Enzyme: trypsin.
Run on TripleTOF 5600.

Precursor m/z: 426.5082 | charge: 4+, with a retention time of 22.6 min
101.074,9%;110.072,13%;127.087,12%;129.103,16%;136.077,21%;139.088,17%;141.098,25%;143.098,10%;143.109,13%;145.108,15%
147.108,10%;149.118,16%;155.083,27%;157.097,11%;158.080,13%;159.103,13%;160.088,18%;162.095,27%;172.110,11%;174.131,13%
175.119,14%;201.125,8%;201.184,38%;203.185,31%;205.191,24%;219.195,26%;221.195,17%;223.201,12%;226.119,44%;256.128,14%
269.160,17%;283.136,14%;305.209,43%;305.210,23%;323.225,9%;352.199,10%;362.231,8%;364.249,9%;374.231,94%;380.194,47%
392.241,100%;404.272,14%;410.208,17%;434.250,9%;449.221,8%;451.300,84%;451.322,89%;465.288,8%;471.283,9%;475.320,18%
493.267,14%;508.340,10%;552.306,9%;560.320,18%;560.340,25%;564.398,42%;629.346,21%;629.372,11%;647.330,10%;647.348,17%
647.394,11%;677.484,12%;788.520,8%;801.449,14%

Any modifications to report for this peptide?
Yes - an iTRAQ 8-plex tag on the N-terminus and an iTRAQ 8-plex tag on K11.

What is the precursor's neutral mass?
The value is 1702.004 Da, the product of (m/z − 1.00728) and 4.

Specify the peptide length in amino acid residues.
Peptide length = 11 residues.

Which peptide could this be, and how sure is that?
(+304.21)-SPASPGPQILK(+304.21) (high)

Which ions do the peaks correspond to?
b1 392.241 | y1 451.322 | PGPQ internal 380.194 | y2 564.398 | b3 560.340 | b4-H2O 629.346 | PAS internal 256.128 | b6 801.449 | y3 677.484 | y10-H2O^2 647.394 | b2-H2O 471.283 | a1 364.249 | y4-NH3 788.520

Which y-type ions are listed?
y1, y2 and y3.

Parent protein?
Integrin subunit alpha 5 (SLC45A1, A0ABI7ZWH9), residues 1043 to 1053.

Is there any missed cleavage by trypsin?
None present.

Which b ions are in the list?
b1, b3 and b6.